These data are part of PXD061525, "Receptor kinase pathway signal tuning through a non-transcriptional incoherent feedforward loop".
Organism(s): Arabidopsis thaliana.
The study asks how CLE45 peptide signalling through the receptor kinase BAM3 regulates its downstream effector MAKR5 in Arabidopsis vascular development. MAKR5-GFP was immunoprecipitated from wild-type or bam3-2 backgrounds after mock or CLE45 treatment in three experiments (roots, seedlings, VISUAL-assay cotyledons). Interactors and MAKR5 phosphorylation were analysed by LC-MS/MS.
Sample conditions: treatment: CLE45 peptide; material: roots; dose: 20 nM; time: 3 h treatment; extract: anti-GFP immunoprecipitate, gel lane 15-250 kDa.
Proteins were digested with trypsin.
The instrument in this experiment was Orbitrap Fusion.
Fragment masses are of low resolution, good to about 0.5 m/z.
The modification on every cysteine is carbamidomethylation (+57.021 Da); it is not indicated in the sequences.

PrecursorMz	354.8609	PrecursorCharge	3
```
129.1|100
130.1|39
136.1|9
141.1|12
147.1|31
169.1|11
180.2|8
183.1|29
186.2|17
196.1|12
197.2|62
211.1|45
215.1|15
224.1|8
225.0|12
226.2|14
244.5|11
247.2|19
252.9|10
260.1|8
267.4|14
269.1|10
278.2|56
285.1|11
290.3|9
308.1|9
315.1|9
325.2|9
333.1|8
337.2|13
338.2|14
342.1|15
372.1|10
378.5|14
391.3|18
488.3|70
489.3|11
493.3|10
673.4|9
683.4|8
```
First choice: ELM(ox)GKPLMK [99%]
Modifications: oxidation on M3
Elemental formula: C46H83N11O13S2
Share of listed intensity explained: 44%
Order taken from the database: E1-M3
Identified fragments: 147.1 is y1 | 278.2 is y2 | 391.3 is y3 | 488.3 is y4 | 673.4 is y6 | 224.1 is b4^2+ | 129.1 is y1-18 | 260.1 is y2-18 | 372.1 is b3-18 | 215.1 is a2 or b4-18^2+ | 337.2 is y6^2+ or b6^2+ | 489.3 is y4 13C